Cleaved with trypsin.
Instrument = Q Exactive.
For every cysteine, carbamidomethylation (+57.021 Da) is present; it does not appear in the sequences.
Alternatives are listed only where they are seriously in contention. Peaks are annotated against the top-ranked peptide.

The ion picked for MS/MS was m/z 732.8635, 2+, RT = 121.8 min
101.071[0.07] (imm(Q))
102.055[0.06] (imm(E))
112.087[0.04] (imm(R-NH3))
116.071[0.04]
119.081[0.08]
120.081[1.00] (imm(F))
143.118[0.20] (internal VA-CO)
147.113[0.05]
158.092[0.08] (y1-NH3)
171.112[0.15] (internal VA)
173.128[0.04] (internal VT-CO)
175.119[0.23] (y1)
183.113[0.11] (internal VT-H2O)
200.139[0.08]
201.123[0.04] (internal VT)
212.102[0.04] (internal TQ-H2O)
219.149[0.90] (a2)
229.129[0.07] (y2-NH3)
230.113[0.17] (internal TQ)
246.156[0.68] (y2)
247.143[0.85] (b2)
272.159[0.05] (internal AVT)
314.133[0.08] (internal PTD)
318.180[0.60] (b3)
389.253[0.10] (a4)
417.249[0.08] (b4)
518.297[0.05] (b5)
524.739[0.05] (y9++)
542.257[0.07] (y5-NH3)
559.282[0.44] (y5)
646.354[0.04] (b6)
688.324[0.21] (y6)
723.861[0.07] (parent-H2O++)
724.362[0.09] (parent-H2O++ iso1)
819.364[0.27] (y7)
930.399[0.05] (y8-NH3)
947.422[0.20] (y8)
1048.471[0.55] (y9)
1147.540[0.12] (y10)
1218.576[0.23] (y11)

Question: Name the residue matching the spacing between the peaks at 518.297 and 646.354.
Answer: The separation is 128.057, consistent with glutamine (Q) at residue mass 128.059.

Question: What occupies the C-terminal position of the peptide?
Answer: Residue: arginine (R).

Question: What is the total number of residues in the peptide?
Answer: 13 amino acid residues.

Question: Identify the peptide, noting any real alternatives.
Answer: FVAVTQMEPTDAR - 99%

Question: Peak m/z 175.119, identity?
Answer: Ion: y1. m/z: 175.119. Corresponds to the last residue (R), charge 1+.

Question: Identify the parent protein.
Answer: Bm5654, isoform c (Bm5654, A0A1P6C580), residues 316 to 328; the same sequence is also encoded elsewhere (other genes: 1).